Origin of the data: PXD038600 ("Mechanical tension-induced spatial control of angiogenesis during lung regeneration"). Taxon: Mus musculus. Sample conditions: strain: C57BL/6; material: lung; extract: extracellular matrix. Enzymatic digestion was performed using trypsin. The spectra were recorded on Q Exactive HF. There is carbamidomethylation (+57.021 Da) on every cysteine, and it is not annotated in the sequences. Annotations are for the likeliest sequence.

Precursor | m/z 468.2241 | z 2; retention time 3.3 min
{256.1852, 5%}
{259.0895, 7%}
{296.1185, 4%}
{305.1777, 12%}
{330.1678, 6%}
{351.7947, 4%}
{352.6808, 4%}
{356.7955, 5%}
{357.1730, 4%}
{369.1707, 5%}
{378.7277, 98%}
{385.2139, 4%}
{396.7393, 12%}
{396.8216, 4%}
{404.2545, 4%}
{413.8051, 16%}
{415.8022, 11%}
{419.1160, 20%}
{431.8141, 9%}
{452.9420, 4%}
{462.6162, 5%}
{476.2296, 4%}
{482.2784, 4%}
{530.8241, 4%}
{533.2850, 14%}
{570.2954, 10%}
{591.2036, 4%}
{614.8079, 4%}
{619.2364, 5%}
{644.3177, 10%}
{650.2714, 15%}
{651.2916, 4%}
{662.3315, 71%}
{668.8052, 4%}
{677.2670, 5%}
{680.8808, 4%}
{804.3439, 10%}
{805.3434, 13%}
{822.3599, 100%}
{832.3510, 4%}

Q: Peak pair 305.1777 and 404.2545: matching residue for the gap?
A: The step is 99.0768; valine (V) has residue mass 99.0684 and matches it.

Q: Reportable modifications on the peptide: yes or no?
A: None.

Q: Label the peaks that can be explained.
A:
305.1777 y3 +TGK
404.2545 y4 +V
533.2850 y5 +E
662.3315 y6 +E
822.3599 y7 +C
644.3177 y6-H2O
804.3439 y7-H2O
805.3434 y7-NH3
259.0895 int(EE)

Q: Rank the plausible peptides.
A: LCEEVTGK, probability 0.99

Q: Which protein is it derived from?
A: Laminin subunit alpha-3 (Lama3, Q61789), residues 1315 to 1322.

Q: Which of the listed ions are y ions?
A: y3, y4, y5, y6 and y7.

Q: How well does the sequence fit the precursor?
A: Compared with the calculated m/z (468.2288), the error amounts to -10.0 ppm.